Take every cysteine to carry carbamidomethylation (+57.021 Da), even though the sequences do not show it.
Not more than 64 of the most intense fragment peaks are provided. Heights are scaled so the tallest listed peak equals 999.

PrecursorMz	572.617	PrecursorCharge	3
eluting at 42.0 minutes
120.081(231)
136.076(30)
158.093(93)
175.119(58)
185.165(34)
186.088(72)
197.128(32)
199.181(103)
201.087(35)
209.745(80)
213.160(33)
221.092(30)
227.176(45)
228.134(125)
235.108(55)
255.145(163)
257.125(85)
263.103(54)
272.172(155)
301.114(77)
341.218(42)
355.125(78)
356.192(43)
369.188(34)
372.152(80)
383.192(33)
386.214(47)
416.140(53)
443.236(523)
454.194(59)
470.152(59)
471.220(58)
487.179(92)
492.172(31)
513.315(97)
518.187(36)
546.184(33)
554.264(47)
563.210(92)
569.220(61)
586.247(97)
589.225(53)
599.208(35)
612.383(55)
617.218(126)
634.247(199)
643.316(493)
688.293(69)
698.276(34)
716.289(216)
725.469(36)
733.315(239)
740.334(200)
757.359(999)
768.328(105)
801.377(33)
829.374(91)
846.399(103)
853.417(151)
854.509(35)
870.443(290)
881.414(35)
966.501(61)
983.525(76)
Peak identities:
- 175.119: y1
- 272.172: y2
- 386.214: y3
- 443.236: y4
- 643.316: y6
- 757.359: y7
- 870.443: y8
- 983.525: y9
- 263.103: b2
- 492.172: b4
- 563.210: b5
- 634.247: b6
- 733.315: b7
- 846.399: b8
- 158.093: y1-NH3
- 255.145: y2-NH3
- 369.188: y3-NH3
- 554.264: y5-H2O
- 740.334: y7-NH3
- 853.417: y8-NH3
- 966.501: y9-NH3
- 546.184: b5-NH3
- 617.218: b6-NH3
- 716.289: b7-NH3
- 829.374: b8-NH3
- 235.108: a2
- 185.165: int(VI-CO)
- 186.088: int(NA)
- 199.181: int(II-CO)
- 201.087: int(AE)
- 213.160: int(VI)
- 227.176: int(II)
- 228.134: int(IN)
- 257.125: int(NAA)
- 301.114: int(DNA)
- 341.218: int(IIN)
- 356.192: int(NAAV)
- 372.152: int(DNAA)
- 416.140: int(DDNA)
- 120.081: imm(F)
Peptide call: FDDNAAVIINAEGNPR
Probability correct: 0.99
Runners-up: none found
Elemental formula: C73H114N22O26
Monoisotopic mass: 1714.8275 Da
Share of listed intensity explained: 81%
Backbone bonds with an ion: 12 of 15
Species: Synechocystis sp.
Stretches of unproven order: F1-D2, D3-N4, A11-E12
Probable co-eluting peptide: GYAEIVPIAGR/2 at m/z 573.32, with b2 221.092, y5 513.315, y6 612.383, y7 725.469, y8 854.509

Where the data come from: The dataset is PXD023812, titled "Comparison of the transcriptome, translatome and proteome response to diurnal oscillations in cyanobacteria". Derived from Synechocystis sp. PCC 6803 substr. GT-I. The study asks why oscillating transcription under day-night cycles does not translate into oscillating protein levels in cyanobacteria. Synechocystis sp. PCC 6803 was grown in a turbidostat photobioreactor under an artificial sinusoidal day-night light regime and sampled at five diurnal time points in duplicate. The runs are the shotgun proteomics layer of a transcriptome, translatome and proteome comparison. The sample: strain: PCC 6803 substrain GT-I; material: cells; medium: BG-11; setting: turbidostat photobioreactor, artificial day-night light regime, 7% CO2. Protease: trypsin. Instrument and fragmentation method: Q Exactive HF, HCD.